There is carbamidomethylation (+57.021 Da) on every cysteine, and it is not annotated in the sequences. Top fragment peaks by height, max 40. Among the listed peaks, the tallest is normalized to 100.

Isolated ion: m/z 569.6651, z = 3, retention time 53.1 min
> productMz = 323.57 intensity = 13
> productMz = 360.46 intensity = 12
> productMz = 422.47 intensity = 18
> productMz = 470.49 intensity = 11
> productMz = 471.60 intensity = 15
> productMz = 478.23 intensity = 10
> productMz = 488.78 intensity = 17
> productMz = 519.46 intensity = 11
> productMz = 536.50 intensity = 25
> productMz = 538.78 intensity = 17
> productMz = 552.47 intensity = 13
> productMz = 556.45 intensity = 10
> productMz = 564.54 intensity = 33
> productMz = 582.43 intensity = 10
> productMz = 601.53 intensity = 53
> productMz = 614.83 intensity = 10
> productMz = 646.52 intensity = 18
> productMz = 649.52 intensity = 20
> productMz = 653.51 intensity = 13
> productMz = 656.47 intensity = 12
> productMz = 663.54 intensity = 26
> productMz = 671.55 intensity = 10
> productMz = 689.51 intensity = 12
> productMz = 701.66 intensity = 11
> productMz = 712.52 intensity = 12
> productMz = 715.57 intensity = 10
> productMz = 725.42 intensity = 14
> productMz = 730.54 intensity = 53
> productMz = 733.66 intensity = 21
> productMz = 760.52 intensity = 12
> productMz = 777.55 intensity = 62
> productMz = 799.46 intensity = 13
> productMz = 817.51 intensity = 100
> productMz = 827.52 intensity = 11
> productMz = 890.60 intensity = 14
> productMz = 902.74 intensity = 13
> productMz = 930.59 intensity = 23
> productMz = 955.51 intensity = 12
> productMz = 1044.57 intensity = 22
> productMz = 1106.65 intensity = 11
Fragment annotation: 360.46 is y3 +NVK, 601.53 is y5 +IQ, 730.54 is y6 +E, 817.51 is y7 +S, 930.59 is y8 +L, 1044.57 is y9 +N, 656.47 is y12++ +PAV, 733.66 is y14++ +PG, 564.54 is b6, 663.54 is b7 +V, 777.55 is b8 +N, 890.60 is b9 +L, 1106.65 is b11 +SE, 712.52 is y6-H2O, 646.52 is b7-NH3
Proposed peptide: KLPGPAVNLSEIQNVK (prob. 0.99)
Modified residues: none
Molecular formula: C76H131N21O23
Monoisotopic mass: 1705.9727 Da
Error: +0.5 ppm
Intensity explained: 59%
Bond coverage: 9 of 15
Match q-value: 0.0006
From protein: Small muscular protein (SMPX, A0A6J0TBH1)
Protein positions: 60-75
Organism: Pogona vitticeps
Observed mass: 1705.973 Da
Order not shown by the fragments: K1-L2, P3-G4, P5-A6, I12-Q13, N14-K16

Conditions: The sample comes from Pogona vitticeps. The protease here was trypsin. Instrument of acquisition: Orbitrap Fusion Lumos. Fragment m/z values are accurate only to about 0.5.